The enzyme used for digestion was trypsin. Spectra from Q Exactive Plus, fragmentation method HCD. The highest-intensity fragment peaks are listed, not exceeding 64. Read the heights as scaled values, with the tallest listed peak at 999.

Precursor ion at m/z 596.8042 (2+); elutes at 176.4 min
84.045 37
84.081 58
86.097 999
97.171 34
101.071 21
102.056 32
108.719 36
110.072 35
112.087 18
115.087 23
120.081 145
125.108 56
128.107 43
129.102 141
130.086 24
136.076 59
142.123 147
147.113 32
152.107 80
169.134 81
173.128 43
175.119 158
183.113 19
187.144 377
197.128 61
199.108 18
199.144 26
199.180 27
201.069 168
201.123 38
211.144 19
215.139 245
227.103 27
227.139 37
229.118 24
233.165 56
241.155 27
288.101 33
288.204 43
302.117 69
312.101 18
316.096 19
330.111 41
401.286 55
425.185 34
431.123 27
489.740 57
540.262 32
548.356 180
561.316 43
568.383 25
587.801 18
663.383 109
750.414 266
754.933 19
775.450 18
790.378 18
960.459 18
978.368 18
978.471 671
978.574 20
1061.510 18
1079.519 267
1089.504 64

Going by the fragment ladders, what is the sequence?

Precursor m/z 596.8042, charge 2+, neutral mass 1191.594 Da.

Take water plus a proton (19.018) as the start and read the y series from the C-terminus:
y1 175.119: +156.101 = R
y2 288.204: +113.085 = L/I
y3 401.286: +113.082 = L/I
y4 548.356: +147.070 = F
y5 663.383: +115.027 = D
y6 750.414: +87.031 = S
y7 978.471: +228.057 = C(+125.05)
y8 1079.519: +101.048 = T
From the end of the y ladder to the whole peptide (MH+): 113.08 = L/I

Record: peptide LTC(+125.05)SDFLLR, matched; mass 1191.596 Da, calculated. The steps do not tell L from I, so the letters chosen there are not shown by the ladders.

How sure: 0.99
Marked peaks:
86.097  immonium L/I
978.471  y7
187.144  a2
1079.519  y8
750.414  y6
215.139  b2
548.356  y4
175.119  y1
120.081  immonium F
663.383  y5
302.117  internal TC(+125.05)-CO
197.128  b2-H2O
489.740  y7^2+
401.286  y3
288.204  y2
330.111  internal TC(+125.05)
425.185  b3-H2O
288.101  internal C(+125.05)S-CO
540.262  y8^2+
431.123  internal C(+125.05)SD
316.096  internal C(+125.05)S
587.801  precursor-H2O^2+
312.101  internal TC(+125.05)-H2O
112.087  immonium R-NH3
960.459  y7-H2O
1061.510  y8-H2O